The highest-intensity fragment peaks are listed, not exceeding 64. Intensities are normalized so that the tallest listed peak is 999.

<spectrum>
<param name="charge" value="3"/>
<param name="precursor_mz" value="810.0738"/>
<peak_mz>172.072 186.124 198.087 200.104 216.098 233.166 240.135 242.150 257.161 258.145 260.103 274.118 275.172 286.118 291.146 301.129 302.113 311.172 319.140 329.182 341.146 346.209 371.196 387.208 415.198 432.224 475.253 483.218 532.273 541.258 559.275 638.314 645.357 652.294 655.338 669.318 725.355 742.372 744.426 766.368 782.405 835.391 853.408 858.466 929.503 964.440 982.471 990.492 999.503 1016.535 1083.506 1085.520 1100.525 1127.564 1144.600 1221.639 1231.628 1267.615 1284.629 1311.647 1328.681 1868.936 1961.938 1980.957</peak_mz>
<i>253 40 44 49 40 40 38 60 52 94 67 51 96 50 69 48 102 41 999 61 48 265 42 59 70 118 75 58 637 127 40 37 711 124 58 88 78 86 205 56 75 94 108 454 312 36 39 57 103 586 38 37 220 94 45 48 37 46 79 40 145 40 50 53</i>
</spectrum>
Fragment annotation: 172.072 = b2, 198.087 = internal-QS(-18.01), 200.104 = internal-AQ, 216.098 = internal-SQ, 242.150 = internal-IQ, 257.161 = y2-18, 258.145 = y2-17, 275.172 = y2, 291.146 = a3, 301.129 = b3-18, 302.113 = b3-17, 311.172 = internal-IQS(-18.01), 319.140 = b3, 329.182 = y3-17, 346.209 = y3, 371.196 = internal-LGEA, 415.198 = b4-17, 432.224 = b4, 475.253 = y4, 532.273 = y5, 645.357 = y6, 725.355 = b7-17, 744.426 = y7, 858.466 = y8, 929.503 = y9, 990.492 = y19-17^2+, 999.503 = y10-17, 1016.535 = y10, 1083.506 = b10-17, 1127.564 = y11-17, 1144.600 = y11, 1231.628 = y12, 1284.629 = b12, 1311.647 = y13-17, 1328.681 = y13, 1868.936 = y18
First choice: NGFIQS(-18.01)LKDDPSQSANVLGEAQK
Match confidence: outside chance
Lower-ranked matches: NGFIQSLKD(-18.01)DPSQSANVLGEAQK, outside chance; NGFIQSLKDD(-18.01)PSQSANVLGEAQK, outside chance
Source protein: Immunoglobulin G-binding protein A (spa, P38507); Protein positions: 62-84; Precursor neutral mass: 2427.200 Da

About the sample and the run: Sample from Saccharomyces cerevisiae. Sample conditions: material: cell lysate; extract: GFP-Trap immunoprecipitate. Peptides were generated by digestion with trypsin. For these measurements the instrument was Q Exactive HF. Fragments with a clear isotope pattern were recalculated as singly charged ions.